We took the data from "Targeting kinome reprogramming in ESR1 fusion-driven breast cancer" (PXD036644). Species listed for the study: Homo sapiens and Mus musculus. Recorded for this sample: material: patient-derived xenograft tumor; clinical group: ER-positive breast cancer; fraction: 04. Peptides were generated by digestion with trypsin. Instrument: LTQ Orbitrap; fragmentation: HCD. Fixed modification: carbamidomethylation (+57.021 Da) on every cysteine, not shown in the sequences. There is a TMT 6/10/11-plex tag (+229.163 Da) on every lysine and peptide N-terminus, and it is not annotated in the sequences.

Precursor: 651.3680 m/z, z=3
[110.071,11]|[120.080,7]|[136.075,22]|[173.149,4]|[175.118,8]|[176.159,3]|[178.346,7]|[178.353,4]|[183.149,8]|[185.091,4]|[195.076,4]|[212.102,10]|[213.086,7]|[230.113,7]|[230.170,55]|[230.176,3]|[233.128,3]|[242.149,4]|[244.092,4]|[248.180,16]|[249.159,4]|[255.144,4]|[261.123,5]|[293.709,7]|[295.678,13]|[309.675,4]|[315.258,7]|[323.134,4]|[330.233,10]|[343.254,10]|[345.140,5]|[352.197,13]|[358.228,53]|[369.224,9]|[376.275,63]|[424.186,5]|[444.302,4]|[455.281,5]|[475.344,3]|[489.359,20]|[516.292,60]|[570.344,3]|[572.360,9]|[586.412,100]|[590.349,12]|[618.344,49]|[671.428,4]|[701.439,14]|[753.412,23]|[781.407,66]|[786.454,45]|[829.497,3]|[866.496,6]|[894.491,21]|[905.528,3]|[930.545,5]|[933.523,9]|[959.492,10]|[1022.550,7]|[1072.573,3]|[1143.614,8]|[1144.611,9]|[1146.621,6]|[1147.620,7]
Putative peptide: QPYYLQTQDPIK
ID confidence: 99%
Formula: C85[13C]8H144N18[15N]2O25 | Calculated mass: 1951.0821 Da | Intensity explained: 65% | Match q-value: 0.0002 | Taxon: Homo sapiens | Measured neutral mass: 1951.082 Da | Order taken from the database: none
Explained peaks:
* 136.075 = immonium Y
* 185.091 = int. DP-CO
* 212.102 = int. QT-H2O
* 213.086 = int. DP
* 230.113 = int. QT
* 230.170 = intact tag
* 233.128 = int. PY-CO
* 242.149 = int. LQ
* 244.092 = int. QD
* 261.123 = int. PY
* 293.709 = y3^2
* 330.233 = a1
* 345.140 = int. TQD
* 358.228 = b1
* 376.275 = y1
* 424.186 = int. PYY
* 455.281 = b2
* 489.359 = y2
* 586.412 = y3
* 590.349 = a3
* 618.344 = b3
* 701.439 = y4
* 753.412 = a4
* 781.407 = b4
* 829.497 = y5
* 866.496 = a5
* 894.491 = b5
* 930.545 = y6
* 1022.550 = b6
Further peaks fit a co-eluting peptide: ITQVDFPPR [z=2] - y1 175.118, y3 369.224, b2 444.302, y4 516.292, b3 572.360, b4 671.428, b5 786.454, b6 933.523, y8 959.492